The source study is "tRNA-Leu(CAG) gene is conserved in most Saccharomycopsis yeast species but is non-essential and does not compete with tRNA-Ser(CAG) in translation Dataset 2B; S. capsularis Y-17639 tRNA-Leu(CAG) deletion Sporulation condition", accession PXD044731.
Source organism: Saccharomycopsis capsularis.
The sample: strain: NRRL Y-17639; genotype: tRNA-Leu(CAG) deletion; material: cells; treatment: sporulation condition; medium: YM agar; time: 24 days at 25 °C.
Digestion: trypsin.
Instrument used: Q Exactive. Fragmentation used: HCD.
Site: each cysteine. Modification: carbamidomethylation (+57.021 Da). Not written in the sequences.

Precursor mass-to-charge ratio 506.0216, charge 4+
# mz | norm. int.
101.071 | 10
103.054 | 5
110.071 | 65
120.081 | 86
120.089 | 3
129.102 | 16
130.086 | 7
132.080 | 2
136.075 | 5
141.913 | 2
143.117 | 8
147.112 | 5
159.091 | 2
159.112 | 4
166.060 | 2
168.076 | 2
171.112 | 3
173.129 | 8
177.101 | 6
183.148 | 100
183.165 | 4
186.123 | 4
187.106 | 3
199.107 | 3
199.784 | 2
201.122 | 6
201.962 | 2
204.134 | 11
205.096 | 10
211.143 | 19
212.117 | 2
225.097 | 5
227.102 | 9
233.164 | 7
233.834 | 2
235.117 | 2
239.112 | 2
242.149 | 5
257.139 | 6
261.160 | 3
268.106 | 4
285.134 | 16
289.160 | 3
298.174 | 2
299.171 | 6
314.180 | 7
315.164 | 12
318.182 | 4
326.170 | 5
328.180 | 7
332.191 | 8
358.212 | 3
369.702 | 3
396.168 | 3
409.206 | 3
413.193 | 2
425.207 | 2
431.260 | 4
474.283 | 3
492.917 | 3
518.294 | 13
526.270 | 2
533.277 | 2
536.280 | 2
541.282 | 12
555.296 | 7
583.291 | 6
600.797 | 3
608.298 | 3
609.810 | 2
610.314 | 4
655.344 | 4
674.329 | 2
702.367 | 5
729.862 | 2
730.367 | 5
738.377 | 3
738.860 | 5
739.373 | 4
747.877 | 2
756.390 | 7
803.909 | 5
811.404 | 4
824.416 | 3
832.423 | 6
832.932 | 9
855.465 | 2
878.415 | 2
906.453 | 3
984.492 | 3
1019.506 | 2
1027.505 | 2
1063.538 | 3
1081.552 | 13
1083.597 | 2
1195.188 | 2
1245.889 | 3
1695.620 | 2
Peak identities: 183.148 -> a(2), 120.081 -> immonium F, 110.071 -> immonium H, 211.143 -> b(2), 129.102 -> y(1)-H2O, 285.134 -> internal FH, 1081.552 -> y(10), 518.294 -> y(5), 541.282 -> y(10)(2+), 315.164 -> y(3)-NH3, 204.134 -> y(2), 101.071 -> immonium Q, 205.096 -> internal FG, 832.932 -> y(15)(2+) iso1, 227.102 -> internal PE, 143.117 -> internal GL-CO, 173.129 -> internal VT-CO, 332.191 -> y(3), 233.164 -> internal IF-CO, 130.086 -> y(1)-NH3, 756.390 -> y(7), 555.296 -> y(15)(3+), 314.180 -> y(3)-H2O, 328.180 -> y(6)(2+), 201.122 -> internal VT, 299.171 -> internal GLQ, 257.139 -> internal FH-CO, 832.423 -> y(15)(2+), 177.101 -> internal FG-CO, 738.860 -> y(13)-NH3(2+), 803.909 -> y(14)(2+), 326.170 -> internal PEV, 242.149 -> internal LQ, 225.097 -> internal HS, 147.112 -> y(1), 186.123 -> y(2)-H2O, 318.182 -> internal IFG, 739.373 -> y(7)-NH3, 655.344 -> y(6), 431.260 -> y(4), 984.492 -> y(9), 187.106 -> y(2)-NH3, 171.112 -> internal GL, 600.797 -> y(11)-H2O(2+), 1063.538 -> y(10)-H2O, 738.377 -> y(7)-H2O, 358.212 -> b(3), 261.160 -> internal IF, 369.702 -> y(7)-H2O(2+), 199.107 -> internal PE-CO, 536.280 -> y(14)(3+), 855.465 -> y(8), 239.112 -> internal TH, 235.117 -> internal HP, 413.193 -> internal QFH, 674.329 -> y(12)-H2O(2+), 609.810 -> y(11)(2+)
Best match: PIFGLQFHPEVTHSVQGK 99%
Elemental formula: C94H141N25O25 | Theoretical neutral mass: 2020.0530 Da | Backbone bonds with an ion: 14 of 17 | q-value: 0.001 | Precursor neutral mass: 2020.057 Da